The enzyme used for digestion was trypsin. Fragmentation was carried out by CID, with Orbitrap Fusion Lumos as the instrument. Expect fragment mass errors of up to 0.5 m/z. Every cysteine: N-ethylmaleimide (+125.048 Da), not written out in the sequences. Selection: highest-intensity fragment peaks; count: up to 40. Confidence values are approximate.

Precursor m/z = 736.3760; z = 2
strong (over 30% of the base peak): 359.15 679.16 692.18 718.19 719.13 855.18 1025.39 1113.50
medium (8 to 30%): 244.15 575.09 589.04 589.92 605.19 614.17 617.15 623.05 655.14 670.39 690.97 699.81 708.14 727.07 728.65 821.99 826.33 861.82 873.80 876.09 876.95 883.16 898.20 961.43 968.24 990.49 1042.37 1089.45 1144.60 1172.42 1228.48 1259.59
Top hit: ADLFGLYYVADPK - 0.99
Molecular formula: C71H102N14O20
Precursor mass error: -1.4 ppm
Bond coverage: 8 of 12
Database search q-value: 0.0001
Annotated peaks: 244.15 -> y2 | 359.15 -> y3 | 617.15 -> b6 | 692.18 -> y6 | 727.07 -> precursor-H2O(2+) | 855.18 -> y7 | 968.24 -> y8 | 1025.39 -> y9 | 1042.37 -> b9 | 1113.50 -> b10 | 1172.42 -> y10 | 1228.48 -> b11